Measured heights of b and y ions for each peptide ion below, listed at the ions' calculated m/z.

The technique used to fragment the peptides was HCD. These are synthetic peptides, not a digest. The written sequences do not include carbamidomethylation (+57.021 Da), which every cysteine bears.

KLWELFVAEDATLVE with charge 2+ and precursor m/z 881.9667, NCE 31
x=148.060; I=42.43; id=y1
x=242.186; I=9.05; id=b2
x=247.129; I=100.00; id=y2
x=360.213; I=8.45; id=y3
x=428.266; I=12.71; id=b3
x=458.768; I=6.29; id=b7++
x=461.261; I=3.46; id=y4
x=494.287; I=10.82; id=b8++
x=557.308; I=22.20; id=b4
x=558.808; I=10.75; id=b9++
x=616.322; I=32.54; id=b10++
x=651.840; I=12.06; id=b11++
x=670.392; I=44.70; id=b5
x=702.364; I=28.54; id=b12++
x=817.461; I=41.94; id=b6
x=847.404; I=4.12; id=y8
x=916.529; I=81.54; id=b7
x=987.566; I=40.04; id=b8
x=1116.609; I=31.84; id=b9
x=1231.636; I=20.87; id=b10
x=1302.673; I=24.62; id=b11
x=1403.721; I=34.84; id=b12
x=1516.805; I=10.32; id=b13

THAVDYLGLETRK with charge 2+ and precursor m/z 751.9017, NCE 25
x=147.113; I=6.75; id=y1
x=239.114; I=100.00; id=b2
x=310.151; I=59.67; id=b3
x=404.262; I=17.04; id=y3
x=409.219; I=25.95; id=b4
x=524.246; I=33.25; id=b5
x=632.848; I=20.47; id=y11++
x=678.849; I=26.29; id=b12++
x=687.310; I=18.84; id=b6
x=701.378; I=28.34; id=y12++
x=703.410; I=38.16; id=y6
x=800.394; I=24.18; id=b7
x=816.494; I=21.04; id=y7
x=979.557; I=39.38; id=y8
x=1094.584; I=37.82; id=y9
x=1099.542; I=7.71; id=b10
x=1193.652; I=45.46; id=y10
x=1264.690; I=94.24; id=y11

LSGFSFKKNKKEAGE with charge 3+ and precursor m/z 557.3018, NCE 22
x=148.060; I=11.52; id=y1
x=201.123; I=30.05; id=b2
x=205.082; I=1.31; id=y2
x=258.145; I=1.26; id=b3
x=388.201; I=2.77; id=y7++
x=405.162; I=0.77; id=y4
x=405.213; I=1.65; id=b4
x=452.248; I=2.32; id=y8++
x=516.296; I=1.45; id=y9++
x=533.257; I=1.48; id=y5
x=569.324; I=3.05; id=b10++
x=589.830; I=4.45; id=y10++
x=633.346; I=21.48; id=y11++
x=661.352; I=0.82; id=y6
x=697.893; I=1.41; id=b12++
x=706.880; I=9.06; id=y12++
x=733.412; I=1.85; id=b13++
x=735.391; I=100.00; id=y13++
x=761.922; I=10.61; id=b14++
x=775.394; I=1.74; id=y7
x=778.907; I=98.14; id=y14++
x=903.489; I=0.70; id=y8

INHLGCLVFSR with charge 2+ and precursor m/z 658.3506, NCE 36
x=175.119; I=14.04; id=y1
x=228.134; I=2.25; id=b2
x=262.151; I=2.31; id=y2
x=348.168; I=17.07; id=b6++
x=365.193; I=38.18; id=b3
x=409.219; I=9.25; id=y3
x=478.277; I=1.91; id=b4
x=508.288; I=6.46; id=y4
x=544.787; I=12.78; id=y9++
x=601.809; I=1.77; id=y10++
x=621.372; I=5.52; id=y5
x=781.403; I=7.17; id=y6
x=838.424; I=100.00; id=y7
x=951.508; I=54.44; id=y8
x=1088.567; I=10.06; id=y9

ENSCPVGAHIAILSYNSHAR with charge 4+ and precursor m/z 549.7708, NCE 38
x=175.119; I=45.34; id=y1
x=192.111; I=3.26; id=y3++
x=235.627; I=2.65; id=y4++
x=244.093; I=11.92; id=b2
x=246.156; I=11.45; id=y2
x=292.649; I=2.23; id=y5++
x=331.125; I=3.78; id=b3
x=374.180; I=8.33; id=y6++
x=383.215; I=19.17; id=y3
x=417.696; I=9.83; id=y7++
x=470.247; I=35.21; id=y4
x=474.238; I=9.59; id=y8++
x=584.290; I=58.35; id=y5
x=691.370; I=8.50; id=y12++
x=747.353; I=38.26; id=y6
x=755.400; I=17.66; id=y14++
x=834.385; I=100.00; id=y7
x=853.460; I=8.91; id=y16++
x=947.469; I=60.99; id=y8
x=1060.553; I=20.78; id=y9
x=1131.591; I=42.58; id=y10
x=1244.675; I=13.48; id=y11

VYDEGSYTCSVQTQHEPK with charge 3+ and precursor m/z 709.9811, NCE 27
x=147.113; I=2.27; id=y1
x=244.166; I=12.63; id=y2
x=263.139; I=17.82; id=b2
x=373.208; I=2.52; id=y3
x=378.166; I=8.22; id=b3
x=657.809; I=5.31; id=y11++
x=739.341; I=12.95; id=y12++
x=782.857; I=5.98; id=y13++
x=811.367; I=24.13; id=y14++
x=875.889; I=27.51; id=y15++
x=933.402; I=100.00; id=y16++
x=1014.934; I=27.59; id=y17++
x=1053.532; I=4.12; id=y9
x=1213.563; I=3.73; id=y10

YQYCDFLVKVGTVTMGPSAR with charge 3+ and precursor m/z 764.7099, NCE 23
x=175.119; I=1.10; id=y1
x=292.129; I=60.50; id=b2
x=360.179; I=1.38; id=y7++
x=430.241; I=8.37; id=y4
x=455.193; I=8.53; id=b3
x=487.262; I=24.17; id=y5
x=602.329; I=17.70; id=y12++
x=609.287; I=0.84; id=b9++
x=615.223; I=1.42; id=b4
x=618.303; I=12.56; id=y6
x=651.864; I=6.83; id=y13++
x=658.821; I=6.77; id=b10++
x=687.332; I=1.07; id=b11++
x=708.406; I=3.76; id=y14++
x=719.350; I=23.00; id=y7
x=730.250; I=3.40; id=b5
x=737.855; I=2.65; id=b12++
x=781.940; I=8.38; id=y15++
x=787.390; I=3.01; id=b13++
x=818.419; I=6.57; id=y8
x=837.913; I=4.82; id=b14++
x=839.453; I=9.11; id=y16++
x=877.319; I=2.53; id=b6
x=903.434; I=1.41; id=b15++
x=919.467; I=28.12; id=y9
x=919.469; I=28.12; id=y17++
x=976.488; I=14.82; id=y10
x=990.403; I=3.72; id=b7
x=1001.000; I=100.00; id=y18++
x=1075.556; I=4.84; id=y11
x=1089.471; I=9.91; id=b8
x=1203.651; I=1.02; id=y12

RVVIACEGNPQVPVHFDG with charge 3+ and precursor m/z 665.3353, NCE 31
x=256.177; I=2.90; id=b2
x=270.187; I=5.11; id=b5++
x=336.161; I=6.48; id=y6++
x=338.135; I=5.47; id=y3
x=355.245; I=9.86; id=b3
x=414.723; I=3.81; id=b7++
x=443.234; I=2.55; id=b8++
x=468.329; I=28.69; id=b4
x=475.194; I=32.30; id=y4
x=498.251; I=58.54; id=y9++
x=539.366; I=42.41; id=b5
x=548.782; I=5.74; id=b10++
x=574.262; I=5.48; id=y5
x=612.811; I=3.21; id=b11++
x=662.346; I=2.85; id=b12++
x=671.315; I=90.38; id=y6
x=699.397; I=27.54; id=b6
x=770.383; I=34.69; id=y7
x=828.440; I=13.18; id=b7
x=885.461; I=30.96; id=b8
x=898.442; I=5.47; id=y8
x=902.470; I=14.03; id=b16++
x=995.495; I=48.93; id=y9
x=999.504; I=100.00; id=b9
x=1166.559; I=3.39; id=y11
x=1224.615; I=4.85; id=b11

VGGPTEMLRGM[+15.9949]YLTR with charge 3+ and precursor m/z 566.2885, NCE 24
x=157.097; I=10.60; id=b2
x=175.119; I=2.01; id=y1
x=214.119; I=4.57; id=b3
x=311.171; I=0.54; id=b4
x=412.219; I=0.92; id=b5
x=456.740; I=2.78; id=y7++
x=513.282; I=4.77; id=y8++
x=573.276; I=0.86; id=b11++
x=578.802; I=12.28; id=y9++
x=643.323; I=11.82; id=y10++
x=693.847; I=12.24; id=y11++
x=699.349; I=1.09; id=y5
x=742.373; I=15.93; id=y12++
x=761.873; I=2.11; id=b14++
x=770.884; I=31.64; id=y13++
x=785.386; I=1.01; id=b8
x=799.395; I=100.00; id=y14++